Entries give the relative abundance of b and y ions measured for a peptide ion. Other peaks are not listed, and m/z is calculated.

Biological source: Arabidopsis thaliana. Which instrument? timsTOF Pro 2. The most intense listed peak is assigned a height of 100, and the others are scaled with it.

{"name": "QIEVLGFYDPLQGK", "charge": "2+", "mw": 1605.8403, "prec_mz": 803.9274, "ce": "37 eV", "data": [[242.150, 15, "b2"], [371.193, 88, "b3"], [470.261, 64, "b4"], [542.330, 76, "y5"], [657.357, 100, "y6"], [787.435, 52, "b7"], [820.420, 33, "y7"], [967.488, 75, "y8"], [1024.510, 80, "y9"], [1065.525, 8, "b9"], [1137.594, 45, "y10"], [1236.662, 45, "y11"], [1365.705, 14, "y12"]]}

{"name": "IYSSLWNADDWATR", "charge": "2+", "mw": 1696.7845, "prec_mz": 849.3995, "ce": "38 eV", "data": [[277.155, 100, "b2"], [364.187, 49, "b3"], [533.283, 68, "y4"], [648.310, 88, "y5"], [763.337, 71, "y6"], [834.374, 50, "y7"], [864.425, 36, "b7"], [948.417, 50, "y8"], [1134.496, 18, "y9"], [1247.580, 87, "y10"], [1334.612, 53, "y11"], [1422.632, 67, "b12"]]}

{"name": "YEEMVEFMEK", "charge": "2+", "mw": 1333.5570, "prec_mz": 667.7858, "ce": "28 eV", "data": [[293.113, 69, "b2"], [407.196, 28, "y3"], [422.156, 100, "b3"], [553.196, 45, "b4"], [554.264, 41, "y4"], [683.307, 40, "y5"], [782.375, 41, "y6"], [913.416, 31, "y7"], [1042.458, 40, "y8"], [1171.501, 34, "y9"]]}

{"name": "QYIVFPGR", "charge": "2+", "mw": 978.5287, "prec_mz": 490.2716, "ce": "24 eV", "data": [[292.129, 61, "b2"], [329.193, 75, "y3"], [476.262, 36, "y4"], [504.282, 40, "b4"], [575.330, 100, "y5"], [688.414, 55, "y6"]]}

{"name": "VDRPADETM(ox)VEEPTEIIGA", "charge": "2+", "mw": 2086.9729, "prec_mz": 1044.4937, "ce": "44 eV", "data": [[371.204, 66, "b3"], [468.257, 64, "b4"], [654.321, 50, "b6"], [700.388, 91, "y7"], [829.430, 80, "y8"], [884.411, 32, "b8"], [958.473, 69, "y9"], [1057.541, 25, "y10"], [1130.515, 53, "b10"], [1259.557, 100, "b11"], [1388.600, 48, "b12"]]}

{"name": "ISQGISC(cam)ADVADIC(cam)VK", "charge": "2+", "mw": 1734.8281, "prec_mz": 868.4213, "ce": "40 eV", "data": [[329.182, 50, "b3"], [386.203, 100, "b4"], [406.212, 35, "y3"], [499.287, 72, "b5"], [519.296, 89, "y4"], [586.320, 69, "b6"], [634.323, 73, "y5"], [705.360, 96, "y6"], [746.350, 67, "b7"], [804.428, 45, "y7"], [919.455, 21, "y8"], [990.492, 64, "y9"], [1102.520, 54, "b11"], [1150.523, 77, "y10"], [1217.547, 88, "b12"], [1237.555, 44, "y11"], [1407.661, 16, "y13"]]}

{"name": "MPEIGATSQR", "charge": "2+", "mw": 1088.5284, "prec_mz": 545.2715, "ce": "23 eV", "data": [[358.143, 31, "b3"], [471.227, 88, "b4"], [562.294, 100, "y5"], [619.316, 52, "y6"], [732.400, 61, "y7"], [958.495, 36, "y9"]]}